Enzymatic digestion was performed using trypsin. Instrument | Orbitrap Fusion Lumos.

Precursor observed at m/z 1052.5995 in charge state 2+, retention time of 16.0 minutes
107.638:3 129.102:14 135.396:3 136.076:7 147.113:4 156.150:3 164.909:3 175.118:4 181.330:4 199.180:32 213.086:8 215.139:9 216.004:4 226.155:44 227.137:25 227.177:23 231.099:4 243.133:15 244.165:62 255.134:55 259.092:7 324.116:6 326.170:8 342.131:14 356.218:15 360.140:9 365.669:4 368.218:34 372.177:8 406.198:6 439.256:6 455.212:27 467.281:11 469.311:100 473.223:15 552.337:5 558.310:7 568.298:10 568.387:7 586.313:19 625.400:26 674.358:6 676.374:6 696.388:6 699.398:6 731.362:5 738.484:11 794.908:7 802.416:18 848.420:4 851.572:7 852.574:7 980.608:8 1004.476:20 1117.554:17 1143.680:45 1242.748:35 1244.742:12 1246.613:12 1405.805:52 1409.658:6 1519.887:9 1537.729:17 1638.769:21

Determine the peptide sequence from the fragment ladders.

The precursor sits at m/z 1052.5995 with charge 2+, so the neutral mass is 2103.184 Da.

y ladder, starting at 19.018 for water plus a proton, read from the C-terminus:
y1 147.113: +128.095 = K
y2 244.165: +97.052 = P
y4 469.311: +225.146 = a gap, perhaps K + P
y5 568.387: +99.076 = V
y6 625.400: +57.013 = G
y7 738.484: +113.084 = L/I
y8 851.572: +113.088 = L/I
y9 980.608: +129.036 = E
y10 1143.680: +163.072 = Y
y11 1242.748: +99.068 = V
y12 1405.805: +163.057 = Y
MH+ - last y ion: 698.39 = residues left unassigned

b series read N-terminus first; origin at a proton (1.007):
b2 227.177: +226.170 = tentatively L/I + L/I
b3 356.218: +129.041 = E
b5 586.313: +230.095 = a gap, perhaps E + T, or M + V
b6 699.398: +113.085 = L/I

Sequence with mass gaps: {226.170}E{230.095}LYVYELLGV{225.146}PK. Read L as L or I.

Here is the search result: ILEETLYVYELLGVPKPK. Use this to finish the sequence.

IL accounts for the 226.170 gap (calc. 226.168).
ET accounts for the 230.095 gap (calc. 230.090).
PK accounts for the 225.146 gap (calc. 225.148).
Total: 2103.187 Da calculated, 2103.184 Da from the precursor.

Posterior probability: 99%
Annotated peaks: 147.113 = y1 | 244.165 = y2 | 469.311 = y4 | 568.387 = y5 | 625.400 = y6 | 738.484 = y7 | 851.572 = y8 | 980.608 = y9 | 1143.680 = y10 | 1242.748 = y11 | 1405.805 = y12 | 227.177 = b2 | 356.218 = b3 | 586.313 = b5 | 699.398 = b6 | 129.102 = y1-H2O | 226.155 = y2-H2O | 227.137 = y2-NH3 | 568.298 = b5-H2O | 199.180 = a2 | 558.310 = a5 | 213.086 = ET-H2O internal | 215.139 = TL internal | 231.099 = ET internal | 243.133 = LE internal | 259.092 = EE internal | 342.131 = EET-H2O internal | 360.140 = EET internal | 372.177 = LEE internal | 406.198 = YEL internal | 473.223 = LEET internal | 136.076 = Imm-Y | 852.574 = y8 iso1